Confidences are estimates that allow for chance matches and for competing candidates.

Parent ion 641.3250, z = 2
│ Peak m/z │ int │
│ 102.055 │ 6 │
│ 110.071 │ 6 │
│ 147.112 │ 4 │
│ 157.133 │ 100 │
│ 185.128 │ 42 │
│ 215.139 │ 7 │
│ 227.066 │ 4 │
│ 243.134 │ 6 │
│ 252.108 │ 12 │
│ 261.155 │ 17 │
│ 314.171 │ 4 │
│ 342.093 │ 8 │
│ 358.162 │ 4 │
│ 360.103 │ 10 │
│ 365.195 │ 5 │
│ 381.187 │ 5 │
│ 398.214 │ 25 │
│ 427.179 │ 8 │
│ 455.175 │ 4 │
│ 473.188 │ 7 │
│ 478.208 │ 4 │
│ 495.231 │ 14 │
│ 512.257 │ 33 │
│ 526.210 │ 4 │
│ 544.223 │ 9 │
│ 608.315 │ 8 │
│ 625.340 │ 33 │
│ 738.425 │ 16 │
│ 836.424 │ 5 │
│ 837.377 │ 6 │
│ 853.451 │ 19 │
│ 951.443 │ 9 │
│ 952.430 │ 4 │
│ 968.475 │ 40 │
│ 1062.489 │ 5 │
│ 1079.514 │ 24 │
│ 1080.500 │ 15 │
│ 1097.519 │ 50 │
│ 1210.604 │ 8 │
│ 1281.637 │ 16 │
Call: ALEDDIINHNK
Conf.: 99%
Also possible: n/a
Mods: none
Molecular formula: C54H88N16O20
Calculated monoisotopic mass: 1280.6361 Da
Precursor mass error: -0.5 ppm
Share of listed intensity explained: 94%
Precursor neutral mass: 1280.635 Da
Annotated peaks: 157.13 a2 | 1097.52 y9 | 185.13 b2 | 968.48 y8 | 625.34 y5 | 512.26 y4 | 398.21 y3 | 1079.51 y9-H2O | 853.45 y7 | 261.16 y2 | 738.43 y6 | 1281.64 p | 1080.50 y9-NH3 | 495.23 y4-NH3 | 252.11 int NH | 360.10 int EDD | 544.22 b5 | 951.44 y8-NH3 | 1210.60 y10 | 342.09 int EDD-H2O | 608.32 y5-NH3 | 473.19 int LEDD | 215.14 int LE-CO | 243.13 int LE | 102.06 immonium E | 110.07 immonium H | 836.42 y7-NH3 | 365.20 int INH | 381.19 y3-NH3 | 147.11 y1 | 314.17 b3 | 526.21 b5-H2O | 358.16 int LED

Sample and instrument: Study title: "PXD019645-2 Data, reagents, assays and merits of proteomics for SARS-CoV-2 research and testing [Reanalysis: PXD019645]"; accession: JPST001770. The peptides result from digestion with trypsin. Spectrometer: Orbitrap Fusion Lumos.